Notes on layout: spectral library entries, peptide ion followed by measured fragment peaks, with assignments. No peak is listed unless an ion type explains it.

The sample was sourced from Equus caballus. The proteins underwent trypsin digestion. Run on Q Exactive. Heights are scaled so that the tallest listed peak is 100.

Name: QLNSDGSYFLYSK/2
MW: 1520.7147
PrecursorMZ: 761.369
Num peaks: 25
101.072 22 a1
120.082 53 immonium F
129.103 73 y1-18
130.087 32 y1-17
136.076 100 immonium Y
147.113 67 y1
202.083 13 NS internal
214.156 98 a2
216.135 25 y2-18
224.140 32 b2-18
225.124 35 b2-17
234.146 97 y2
242.151 17 b2
338.184 16 b3-18
339.168 32 b3-17
397.210 70 y3
510.295 36 y4
657.364 28 y5
820.428 13 y6
847.362 16 b8-18
964.481 23 y8
994.429 19 b9-18
1079.507 13 y9
1166.539 14 y10
1280.589 15 y11
Est. probability: 99%

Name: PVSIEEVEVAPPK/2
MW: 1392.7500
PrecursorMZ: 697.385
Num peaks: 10
129.103 17 y1-18
147.113 9 y1
169.097 8 AP internal
169.134 89 a2
197.129 34 b2
244.166 33 y2
266.151 12 b3-18
284.161 21 b3
341.219 100 y3
412.256 10 y4
Est. probability: 99%